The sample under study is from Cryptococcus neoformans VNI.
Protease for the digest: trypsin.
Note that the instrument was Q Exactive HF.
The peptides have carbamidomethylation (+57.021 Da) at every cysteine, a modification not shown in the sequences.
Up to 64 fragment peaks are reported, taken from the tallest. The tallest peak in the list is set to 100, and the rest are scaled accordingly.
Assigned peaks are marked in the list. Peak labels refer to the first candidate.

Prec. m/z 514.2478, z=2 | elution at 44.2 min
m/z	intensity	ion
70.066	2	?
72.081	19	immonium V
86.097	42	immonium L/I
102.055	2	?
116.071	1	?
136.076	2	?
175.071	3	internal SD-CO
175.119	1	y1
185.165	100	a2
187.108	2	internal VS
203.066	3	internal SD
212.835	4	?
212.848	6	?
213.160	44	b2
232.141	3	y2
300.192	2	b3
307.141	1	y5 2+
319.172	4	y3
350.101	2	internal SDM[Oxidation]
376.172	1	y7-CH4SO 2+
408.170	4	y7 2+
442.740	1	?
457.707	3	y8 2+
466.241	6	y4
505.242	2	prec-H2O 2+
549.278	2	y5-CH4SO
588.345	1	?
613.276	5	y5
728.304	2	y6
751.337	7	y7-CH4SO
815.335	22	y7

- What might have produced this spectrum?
  - LVSDM[Oxidation]FSGR, 99%

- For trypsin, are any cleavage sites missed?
  No missed cleavages.

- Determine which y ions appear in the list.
  y1, y2, y3, y4, y5, y6, y7 and y8.

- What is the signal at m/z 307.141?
  m/z 307.141 represents y5 2+, namely the last 5 residues (MFSGR), charge 2+.